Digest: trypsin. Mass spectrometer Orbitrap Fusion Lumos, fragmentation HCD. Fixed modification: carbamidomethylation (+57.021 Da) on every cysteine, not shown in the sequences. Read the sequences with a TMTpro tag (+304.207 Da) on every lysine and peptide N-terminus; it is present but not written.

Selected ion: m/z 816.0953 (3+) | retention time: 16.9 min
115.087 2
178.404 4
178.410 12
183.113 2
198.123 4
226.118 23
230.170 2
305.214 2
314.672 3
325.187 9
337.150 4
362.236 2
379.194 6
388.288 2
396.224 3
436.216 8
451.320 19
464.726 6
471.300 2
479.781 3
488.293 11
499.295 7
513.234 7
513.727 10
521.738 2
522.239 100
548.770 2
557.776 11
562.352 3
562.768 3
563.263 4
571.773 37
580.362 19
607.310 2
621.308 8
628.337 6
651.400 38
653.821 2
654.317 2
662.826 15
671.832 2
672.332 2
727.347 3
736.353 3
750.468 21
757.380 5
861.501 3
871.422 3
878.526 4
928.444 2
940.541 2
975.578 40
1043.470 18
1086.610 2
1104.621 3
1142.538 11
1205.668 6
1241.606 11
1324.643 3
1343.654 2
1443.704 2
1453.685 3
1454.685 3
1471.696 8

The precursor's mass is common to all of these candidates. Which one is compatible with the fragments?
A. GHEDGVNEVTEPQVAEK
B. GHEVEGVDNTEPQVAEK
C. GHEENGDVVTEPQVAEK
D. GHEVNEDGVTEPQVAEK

Answer: C

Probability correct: 0.99
Peak annotations:
y1 451.320
y2 580.362
y3 651.400
y4 750.468
y5 878.526
y6 975.578
y6(2+) 488.293
y7 1104.621
y8 1205.668
b1 362.236
b2 499.295
b3 628.337
b3(2+) 314.672
b4 757.380
b4(2+) 379.194
b5 871.422
b5(2+) 436.216
b6 928.444
b6(2+) 464.726
b7 1043.470
b7(2+) 522.239
b8 1142.538
b8(2+) 571.773
b9 1241.606
b9(2+) 621.308
b10(2+) 671.832
b11 1471.696
b11(2+) 736.353
y2-H2O 562.352
y5-NH3 861.501
y6-NH3(2+) 479.781
y7-H2O 1086.610
b7-H2O(2+) 513.234
b7-NH3(2+) 513.727
b8-H2O(2+) 562.768
b8-NH3(2+) 563.263
b10-H2O 1324.643
b10-H2O(2+) 662.826
b11-H2O 1453.685
b11-H2O(2+) 727.347
a2 471.300
a11 1443.704
int. PQ-CO 198.123
int. PQ 226.118
int. PQV 325.187
int. PQVA 396.224
tag ion 305.214
b10(2+)+i 672.332
b11-H2O+i 1454.685